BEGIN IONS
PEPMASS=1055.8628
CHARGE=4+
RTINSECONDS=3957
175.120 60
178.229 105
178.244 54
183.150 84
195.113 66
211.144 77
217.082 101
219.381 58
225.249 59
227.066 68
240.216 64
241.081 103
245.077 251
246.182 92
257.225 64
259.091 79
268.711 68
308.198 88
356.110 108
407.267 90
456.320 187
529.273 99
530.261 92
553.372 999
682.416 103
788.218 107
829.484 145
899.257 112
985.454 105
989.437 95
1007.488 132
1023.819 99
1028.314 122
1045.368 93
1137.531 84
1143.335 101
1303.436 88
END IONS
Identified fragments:
- 183.150: internal-PI-CO
- 195.113: internal-PP
- 211.144: internal-PI
- 217.082: internal-ED-CO
- 227.066: internal-ED-H2O
- 241.081: internal-EE-H2O
- 245.077: internal-ED
- 246.182: y2+
- 259.091: internal-EE
- 308.198: internal-PPI
- 407.267: internal-PPIV
- 456.320: y4+
- 553.372: y5+
- 682.416: y6+
- 829.484: y7+
- 1028.314: b8+
- 1045.368: b9-H3PO4+
- 1143.335: b9+
- 1303.436: b11-H3PO4+
Suggested sequence: KEDS(ph)DEDEDEEDEDDS(ph)DEDEDDEEEDEFEPPIVK, 90%
Molecular formula: C161H232N36O93P2 | Calculated mass: 4219.4007 Da | Precursor mass error: +5.1 ppm | Intensity explained: 65% | Bond coverage: 7 of 33 | From protein: Nucleolin (Ncl, P09405) | Residues: 142-175

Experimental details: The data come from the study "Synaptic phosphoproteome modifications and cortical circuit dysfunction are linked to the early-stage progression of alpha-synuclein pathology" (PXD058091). This one is from Mus musculus. Sample conditions: strain: C57; material: sensorimotor cortex homogenate; treatment: monomeric alpha-synuclein (control); time: 3 months post-injection; extract: phosphopeptide enrichment (PolyMAC). Proteins were digested with trypsin. The mass spectrometer used was Orbitrap Fusion Lumos, with HCD as the fragmentation method.